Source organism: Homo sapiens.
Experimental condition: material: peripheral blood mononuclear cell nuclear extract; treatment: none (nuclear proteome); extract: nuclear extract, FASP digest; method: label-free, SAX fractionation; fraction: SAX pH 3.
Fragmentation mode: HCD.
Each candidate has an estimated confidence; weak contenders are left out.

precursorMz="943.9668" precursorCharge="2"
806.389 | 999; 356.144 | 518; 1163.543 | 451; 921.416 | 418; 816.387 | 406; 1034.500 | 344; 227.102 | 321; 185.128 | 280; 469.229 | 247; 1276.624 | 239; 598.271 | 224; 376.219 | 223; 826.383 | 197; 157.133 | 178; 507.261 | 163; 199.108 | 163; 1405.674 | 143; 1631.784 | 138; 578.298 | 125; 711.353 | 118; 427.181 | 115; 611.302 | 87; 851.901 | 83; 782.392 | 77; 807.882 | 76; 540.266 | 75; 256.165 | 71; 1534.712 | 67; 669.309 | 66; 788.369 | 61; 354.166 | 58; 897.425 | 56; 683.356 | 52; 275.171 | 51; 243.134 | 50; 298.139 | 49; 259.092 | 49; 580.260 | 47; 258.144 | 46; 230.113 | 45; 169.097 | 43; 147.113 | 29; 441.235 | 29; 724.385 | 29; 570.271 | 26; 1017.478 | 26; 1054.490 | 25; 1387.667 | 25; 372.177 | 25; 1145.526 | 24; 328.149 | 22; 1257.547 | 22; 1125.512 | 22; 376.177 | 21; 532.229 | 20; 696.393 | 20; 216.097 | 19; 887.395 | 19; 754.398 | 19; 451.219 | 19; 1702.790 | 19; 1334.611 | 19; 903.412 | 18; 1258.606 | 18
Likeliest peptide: ALAPEELELDPMAMTQK
Match confidence: very strong, 99%
Formula: C81H135N19O28S2; Precursor mass error: +1.3 ppm; Bonds covered: 14 of 16; Protein: Splicing factor 3B subunit 2 (SF3B2, Q13435); Residues: 827-843; Order taken from the database: A1-L2, P11-M12
Matched peaks: 147.11 (y1) | 157.13 (a2) | 169.10 (int(AP)) | 185.13 (b2) | 199.11 (int(PE-CO)) | 227.10 (int(PE)) | 230.11 (int(TQ)) | 243.13 (int(EL)) | 256.17 (b3) | 258.14 (y2-NH3) | 259.09 (int(EE)) | 275.17 (y2) | 298.14 (int(APE)) | 354.17 (int(EEL-H2O)) | 356.14 (int(PEE)) | 372.18 (int(EEL)) | 376.22 (y3) | 427.18 (int(APEE)) | 469.23 (int(PEEL)) | 507.26 (y4) | 532.23 (int(PMAMT)) | 578.30 (y5) | 598.27 (int(PEELE)) | 611.30 (b6) | 696.39 (a7) | 711.35 (int(PEELEL)) | 724.39 (b7) | 806.39 (y7) | 807.88 (y14-NH3(2+)) | 816.39 (y14(2+)) | 851.90 (y15(2+)) | 903.41 (y8-H2O) | 921.42 (y8) | 1017.48 (y9-NH3) | 1034.50 (y9) | 1145.53 (y10-H2O) | 1163.54 (y10) | 1258.61 (y11-H2O) | 1276.62 (y11) | 1387.67 (y12-H2O) | 1405.67 (y12) | 1534.71 (y13) | 1702.79 (y15)